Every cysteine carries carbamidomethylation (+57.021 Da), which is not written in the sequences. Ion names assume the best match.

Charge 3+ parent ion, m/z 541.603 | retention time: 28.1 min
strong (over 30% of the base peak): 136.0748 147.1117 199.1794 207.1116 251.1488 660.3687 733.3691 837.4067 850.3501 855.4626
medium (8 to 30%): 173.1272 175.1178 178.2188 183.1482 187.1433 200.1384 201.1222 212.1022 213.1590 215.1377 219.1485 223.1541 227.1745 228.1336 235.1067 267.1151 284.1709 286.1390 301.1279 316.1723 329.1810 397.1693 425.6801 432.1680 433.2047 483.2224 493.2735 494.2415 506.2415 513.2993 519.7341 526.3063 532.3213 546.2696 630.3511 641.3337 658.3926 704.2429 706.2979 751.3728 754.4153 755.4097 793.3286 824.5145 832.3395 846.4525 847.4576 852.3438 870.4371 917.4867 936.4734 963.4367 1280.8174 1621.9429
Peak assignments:
147.1117: y1 +K
284.1709: y2 +H
546.2696: y4 +M(diox)V
706.2979: y5 +C
793.3286: y6 +S
397.1693: y6 2+
850.3501: y7 +G
425.6801: y7 2+
963.4367: y8 +I
513.2993: b5
660.3687: b6 +F
832.3395: y7-H2O
286.1390: int DLG
433.2047: int DLGF
Sequence: KVDLGFIGSCM(diox)VHK
Match probability: 0.90
Modified residues: dioxidation on M11
Intensity explained: 27%
From protein: Aconitase (Fjoh_1951, A5FII7)
Observed mass: 1621.787 Da
Order not shown by the fragments: K1-G5, M11-V12

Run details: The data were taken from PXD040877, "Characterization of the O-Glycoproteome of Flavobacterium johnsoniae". Sample from Flavobacterium johnsoniae UW101. Sample conditions: strain: UW101; material: soluble fraction; extract: SDS-PAGE gel bands, trypsin digest. The peptides come from proteins digested with trypsin. Mass spectrometer used: Orbitrap Fusion Lumos.